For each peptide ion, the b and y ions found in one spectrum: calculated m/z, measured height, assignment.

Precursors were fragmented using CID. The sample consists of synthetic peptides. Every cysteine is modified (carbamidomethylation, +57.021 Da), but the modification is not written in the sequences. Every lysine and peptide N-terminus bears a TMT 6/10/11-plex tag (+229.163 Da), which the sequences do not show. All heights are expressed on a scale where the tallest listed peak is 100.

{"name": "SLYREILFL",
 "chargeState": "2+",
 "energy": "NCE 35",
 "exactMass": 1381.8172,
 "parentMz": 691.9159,
 "data": [[279.17, 8, "y2"], [317.20, 5, "b1"], [375.23, 9, "b4(2+)"], [430.29, 6, "b2"], [439.75, 22, "b5(2+)"], [496.29, 26, "b6(2+)"], [505.34, 2, "y4"], [552.83, 42, "b7(2+)"], [593.35, 7, "b3"], [626.37, 100, "b8(2+)"], [749.45, 2, "b4"], [790.48, 3, "y6"], [878.49, 3, "b5"], [953.55, 8, "y7"], [991.58, 8, "b6"], [1066.63, 8, "y8"], [1104.66, 18, "b7"], [1251.73, 2, "b8"]]}

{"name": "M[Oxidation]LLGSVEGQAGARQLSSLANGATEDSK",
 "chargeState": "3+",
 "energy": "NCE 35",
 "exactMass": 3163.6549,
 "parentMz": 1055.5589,
 "data": [[376.28, 9, "y1"], [377.21, 5, "b1"], [463.31, 47, "y2"], [468.75, 1, "y7(2+)"], [490.29, 4, "b2"], [561.29, 2, "y9(2+)"], [578.33, 7, "y3"], [603.37, 10, "b3"], [660.40, 2, "b4"], [704.86, 3, "y12(2+)"], [707.38, 5, "y4"], [747.43, 3, "b5"], [758.41, 4, "b13(2+)"], [761.40, 1, "y13(2+)"], [808.42, 11, "y5"], [822.44, 3, "b14(2+)"], [825.43, 2, "y14(2+)"], [846.50, 4, "b6"], [879.46, 11, "y6"], [903.48, 4, "y15(2+)"], [922.50, 6, "b16(2+)"], [936.48, 11, "y7"], [939.00, 5, "y16(2+)"], [966.01, 7, "b17(2+)"], [967.51, 70, "y17(2+)"], [975.54, 14, "b7"], [1003.03, 14, "y18(2+)"], [1022.56, 48, "b18(2+)"], [1032.56, 15, "b8"], [1067.06, 24, "y19(2+)"], [1095.57, 49, "y20(2+)"], [1115.10, 14, "b20(2+)"], [1121.56, 11, "y9"], [1143.61, 4, "b21(2+)"], [1160.09, 10, "y21(2+)"], [1160.62, 12, "b9"], [1179.13, 10, "b22(2+)"], [1209.62, 11, "y22(2+)"], [1229.65, 7, "b23(2+)"], [1231.66, 23, "b10"], [1234.65, 4, "y10"], [1253.14, 12, "y23(2+)"], [1281.65, 36, "y24(2+)"], [1288.68, 3, "b11"], [1294.17, 12, "b24(2+)"], [1321.68, 5, "y11"], [1338.19, 29, "y25(2+)"], [1351.68, 100, "b25(2+)"], [1359.71, 3, "b12"], [1394.74, 22, "y26(2+)"], [1395.20, 21, "b26(2+)"], [1408.71, 6, "y12"], [1521.80, 1, "y13"], [1649.85, 3, "y14"], [1805.96, 1, "y15"], [1843.99, 1, "b16"], [1934.01, 3, "y17"]]}

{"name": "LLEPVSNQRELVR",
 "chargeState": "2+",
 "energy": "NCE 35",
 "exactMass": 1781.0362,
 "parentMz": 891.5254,
 "data": [[343.25, 30, "b1"], [387.27, 12, "y3"], [456.34, 33, "b2"], [516.31, 7, "y4"], [585.38, 100, "b3"], [599.34, 49, "y10(2+)"], [633.87, 2, "b9(2+)"], [663.86, 2, "y11(2+)"], [672.42, 7, "y5"], [682.43, 5, "b4"], [698.39, 7, "b10(2+)"], [720.40, 7, "y12(2+)"], [754.94, 16, "b11(2+)"], [781.50, 16, "b5"], [800.47, 5, "y6"], [804.47, 35, "b12(2+)"], [868.53, 21, "b6"], [914.52, 2, "y7"], [982.58, 7, "b7"], [1001.55, 7, "y8"], [1110.64, 5, "b8"], [1197.67, 60, "y10"], [1266.74, 14, "b9"], [1326.71, 5, "y11"], [1395.78, 12, "b10"], [1439.80, 7, "y12"], [1508.86, 2, "b11"], [1607.93, 28, "b12"]]}

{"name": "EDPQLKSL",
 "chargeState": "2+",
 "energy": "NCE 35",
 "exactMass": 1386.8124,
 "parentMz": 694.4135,
 "data": [[359.21, 10, "b1"], [474.24, 100, "b2"], [571.29, 4, "b3"], [576.39, 7, "y3"], [585.35, 25, "b6(2+)"], [628.87, 13, "b7(2+)"], [689.48, 2, "y4"], [812.44, 4, "b5"], [817.53, 2, "y5"], [914.59, 93, "y6"], [1029.61, 6, "y7"]]}

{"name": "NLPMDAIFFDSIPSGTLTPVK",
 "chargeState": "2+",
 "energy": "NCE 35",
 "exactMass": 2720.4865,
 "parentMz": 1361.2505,
 "data": [[457.30, 11, "b2"], [572.40, 34, "y3"], [673.44, 10, "y4"], [685.39, 4, "b4"], [786.53, 4, "y5"], [800.42, 61, "b5"], [871.45, 14, "b6"], [887.58, 2, "y6"], [944.60, 11, "y7"], [984.54, 24, "b7"], [1031.63, 3, "y8"], [1084.58, 2, "y18(2+)"], [1128.68, 100, "y9"], [1131.61, 18, "b8"], [1133.11, 6, "y19(2+)"], [1241.77, 6, "y10"], [1278.68, 13, "b9"], [1328.80, 52, "y11"], [1393.70, 36, "b10"], [1443.83, 9, "y12"], [1480.73, 15, "b11"], [1590.89, 9, "y13"], [1593.82, 33, "b12"], [1690.87, 1, "b13"], [1737.96, 13, "y14"], [1777.90, 2, "b14"], [1851.05, 3, "y15"], [1922.08, 22, "y16"], [1935.97, 2, "b16"]]}

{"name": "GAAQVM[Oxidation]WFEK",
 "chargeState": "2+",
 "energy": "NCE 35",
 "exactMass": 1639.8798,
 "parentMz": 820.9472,
 "data": [[358.23, 21, "b2"], [376.28, 100, "y1"], [429.27, 26, "b3"], [505.32, 26, "y2"], [542.79, 11, "y6(2+)"], [557.32, 63, "b4"], [652.39, 37, "y3"], [656.39, 53, "b5"], [677.85, 5, "y9(2+)"], [803.43, 68, "b6"], [838.47, 26, "y4"], [985.50, 37, "y5"], [989.51, 16, "b7"], [1084.57, 16, "y6"], [1136.58, 16, "b8"], [1212.63, 11, "y7"], [1265.62, 58, "b9"], [1283.67, 26, "y8"], [1354.70, 5, "y9"]]}